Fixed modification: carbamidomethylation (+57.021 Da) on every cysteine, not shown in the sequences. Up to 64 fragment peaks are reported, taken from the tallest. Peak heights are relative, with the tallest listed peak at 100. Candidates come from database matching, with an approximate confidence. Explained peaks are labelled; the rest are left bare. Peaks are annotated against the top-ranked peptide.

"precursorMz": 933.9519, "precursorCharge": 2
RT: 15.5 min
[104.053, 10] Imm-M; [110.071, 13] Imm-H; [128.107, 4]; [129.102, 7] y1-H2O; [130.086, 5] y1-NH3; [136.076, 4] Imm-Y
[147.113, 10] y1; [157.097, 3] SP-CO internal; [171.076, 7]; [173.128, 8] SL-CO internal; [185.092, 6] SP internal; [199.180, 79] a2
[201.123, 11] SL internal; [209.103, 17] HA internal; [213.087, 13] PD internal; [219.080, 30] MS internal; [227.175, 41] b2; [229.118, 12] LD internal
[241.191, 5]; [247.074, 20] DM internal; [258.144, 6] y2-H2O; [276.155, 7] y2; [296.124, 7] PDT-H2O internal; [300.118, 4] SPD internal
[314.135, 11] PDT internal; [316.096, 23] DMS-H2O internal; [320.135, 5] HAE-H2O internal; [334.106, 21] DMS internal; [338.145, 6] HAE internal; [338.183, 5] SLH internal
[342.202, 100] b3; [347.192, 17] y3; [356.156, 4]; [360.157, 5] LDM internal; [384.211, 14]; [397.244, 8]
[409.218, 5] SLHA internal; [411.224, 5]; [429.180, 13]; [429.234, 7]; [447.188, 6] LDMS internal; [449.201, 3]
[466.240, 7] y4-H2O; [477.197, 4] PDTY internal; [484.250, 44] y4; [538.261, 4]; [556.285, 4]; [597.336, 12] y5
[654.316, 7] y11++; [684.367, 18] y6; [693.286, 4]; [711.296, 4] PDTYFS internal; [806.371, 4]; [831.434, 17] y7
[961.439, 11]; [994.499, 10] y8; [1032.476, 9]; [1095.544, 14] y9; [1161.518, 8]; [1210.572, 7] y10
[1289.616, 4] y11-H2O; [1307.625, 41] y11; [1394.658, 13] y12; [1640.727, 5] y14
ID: LLDMSPDTYFSLHAEK
Reliability: confident, 99%
Mods: none; Molecular formula: C84H127N19O27S; Calculated monoisotopic mass: 1865.8870 Da; Precursor error: +1.2 ppm; Bonds covered: 14 of 15

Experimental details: Proteins were cut into peptides with trypsin. Acquisition instrument: Q Exactive.